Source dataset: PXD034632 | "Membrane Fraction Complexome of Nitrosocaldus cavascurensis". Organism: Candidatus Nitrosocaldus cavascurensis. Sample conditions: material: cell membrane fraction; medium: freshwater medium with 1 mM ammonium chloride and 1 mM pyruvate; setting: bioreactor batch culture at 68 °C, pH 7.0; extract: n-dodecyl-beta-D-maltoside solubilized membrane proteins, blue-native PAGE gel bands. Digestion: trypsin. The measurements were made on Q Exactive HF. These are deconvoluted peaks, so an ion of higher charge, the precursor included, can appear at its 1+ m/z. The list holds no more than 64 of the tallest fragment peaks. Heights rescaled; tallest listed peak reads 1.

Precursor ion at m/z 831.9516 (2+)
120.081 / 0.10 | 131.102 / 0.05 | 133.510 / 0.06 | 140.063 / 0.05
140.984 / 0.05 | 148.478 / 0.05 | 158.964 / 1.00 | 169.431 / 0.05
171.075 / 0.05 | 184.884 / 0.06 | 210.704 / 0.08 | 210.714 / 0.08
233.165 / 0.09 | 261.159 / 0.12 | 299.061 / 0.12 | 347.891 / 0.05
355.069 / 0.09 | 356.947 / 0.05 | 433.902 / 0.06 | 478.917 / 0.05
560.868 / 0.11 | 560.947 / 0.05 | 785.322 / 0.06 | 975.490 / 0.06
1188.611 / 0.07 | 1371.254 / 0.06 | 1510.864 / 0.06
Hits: {"IFITNVEDIVDIGSK": "60%"}
Assignments: 975.49 [y(9)], 1188.61 [y(11) +NV], 261.16 [b(2) +IF], 233.17 [a(2)], 120.08 [imm. F]